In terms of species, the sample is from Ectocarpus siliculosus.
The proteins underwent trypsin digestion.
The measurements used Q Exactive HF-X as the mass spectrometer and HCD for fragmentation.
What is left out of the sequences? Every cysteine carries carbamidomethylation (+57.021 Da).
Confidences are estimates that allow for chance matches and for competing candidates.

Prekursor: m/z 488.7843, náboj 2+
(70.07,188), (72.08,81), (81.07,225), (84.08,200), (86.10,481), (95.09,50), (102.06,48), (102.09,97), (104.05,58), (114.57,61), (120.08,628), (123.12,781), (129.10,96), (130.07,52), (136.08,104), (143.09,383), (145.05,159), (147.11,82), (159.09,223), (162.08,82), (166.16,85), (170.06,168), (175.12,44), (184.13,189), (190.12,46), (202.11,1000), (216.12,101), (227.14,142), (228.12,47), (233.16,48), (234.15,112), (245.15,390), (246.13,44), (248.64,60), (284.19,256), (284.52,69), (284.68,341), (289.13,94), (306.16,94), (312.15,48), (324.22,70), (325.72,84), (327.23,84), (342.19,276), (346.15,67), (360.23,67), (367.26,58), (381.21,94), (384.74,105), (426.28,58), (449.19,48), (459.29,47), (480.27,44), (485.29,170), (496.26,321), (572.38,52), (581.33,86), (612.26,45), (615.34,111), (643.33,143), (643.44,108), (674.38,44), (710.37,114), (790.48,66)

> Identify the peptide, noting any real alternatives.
{"WFALVGGVK": "almost certain, 99%"}

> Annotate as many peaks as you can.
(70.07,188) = unassigned, (72.08,81) = imm V, (81.07,225) = unassigned, (84.08,200) = imm K-NH3, (86.10,481) = imm L/I, (95.09,50) = unassigned, (102.06,48) = unassigned, (102.09,97) = unassigned, (104.05,58) = unassigned, (114.57,61) = unassigned, (120.08,628) = imm F, (123.12,781) = unassigned, (129.10,96) = y1-H2O, (130.07,52) = unassigned, (136.08,104) = unassigned, (143.09,383) = unassigned, (145.05,159) = unassigned, (147.11,82) = y1, (159.09,223) = imm W, (162.08,82) = unassigned, (166.16,85) = unassigned, (170.06,168) = unassigned, (175.12,44) = unassigned, (184.13,189) = unassigned, (190.12,46) = unassigned, (202.11,1000) = unassigned, (216.12,101) = unassigned, (227.14,142) = unassigned, (228.12,47) = unassigned, (233.16,48) = unassigned, (234.15,112) = unassigned, (245.15,390) = unassigned, (246.13,44) = unassigned, (248.64,60) = unassigned, (284.19,256) = unassigned, (284.52,69) = unassigned, (284.68,341) = unassigned, (289.13,94) = unassigned, (306.16,94) = a2, (312.15,48) = unassigned, (324.22,70) = unassigned, (325.72,84) = unassigned, (327.23,84) = unassigned, (342.19,276) = unassigned, (346.15,67) = unassigned, (360.23,67) = y4, (367.26,58) = unassigned, (381.21,94) = unassigned, (384.74,105) = unassigned, (426.28,58) = unassigned, (449.19,48) = unassigned, (459.29,47) = y5, (480.27,44) = precursor-NH3++, (485.29,170) = unassigned, (496.26,321) = unassigned, (572.38,52) = y6, (581.33,86) = unassigned, (612.26,45) = unassigned, (615.34,111) = unassigned, (643.33,143) = unassigned, (643.44,108) = unassigned, (674.38,44) = unassigned, (710.37,114) = unassigned, (790.48,66) = y8
Likely co-fragmented peptide: RANPGFLESLFSK (3+), giving 342.19 b3, 381.21 y3, 496.26 b5, 581.33 y5, 643.33 b6, 710.37 y6